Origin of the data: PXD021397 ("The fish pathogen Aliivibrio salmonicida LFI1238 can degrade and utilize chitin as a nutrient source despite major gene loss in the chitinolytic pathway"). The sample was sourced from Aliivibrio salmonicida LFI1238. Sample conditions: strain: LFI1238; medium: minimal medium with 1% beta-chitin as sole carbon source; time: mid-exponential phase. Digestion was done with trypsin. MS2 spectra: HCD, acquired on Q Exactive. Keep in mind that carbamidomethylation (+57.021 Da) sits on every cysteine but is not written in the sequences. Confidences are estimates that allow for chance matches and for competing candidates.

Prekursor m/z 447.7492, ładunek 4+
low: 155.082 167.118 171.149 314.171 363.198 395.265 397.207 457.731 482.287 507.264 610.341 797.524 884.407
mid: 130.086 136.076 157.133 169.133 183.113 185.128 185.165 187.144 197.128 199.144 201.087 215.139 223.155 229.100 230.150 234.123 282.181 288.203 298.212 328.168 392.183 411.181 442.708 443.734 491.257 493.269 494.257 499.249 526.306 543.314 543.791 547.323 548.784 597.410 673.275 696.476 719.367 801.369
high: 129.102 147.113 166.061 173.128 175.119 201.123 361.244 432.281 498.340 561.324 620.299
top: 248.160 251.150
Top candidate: IHCFDKIVTLEALTK
Estimated confidence: almost certain, 99%
Mods: only the fixed ones
Chemical formula: C81H134N20O23S
Precursor mass error: +1.4 ppm
Bond coverage: 11 of 14
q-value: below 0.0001
Observed mass: 1786.968 Da
Matched peaks:
248.160 → y2
251.150 → b2
432.281 → y4
129.102 → y1-H2O
147.113 → y1
361.244 → y3
561.324 → y5
130.086 → y1-NH3
543.314 → y5-H2O
230.150 → y2-H2O
673.275 → b5
411.181 → b3
801.369 → b6
223.155 → a2
548.784 → b9-H2O^2
392.183 → b6-H2O^2
314.171 → int(LEA)
457.731 → b7^2
507.264 → b8^2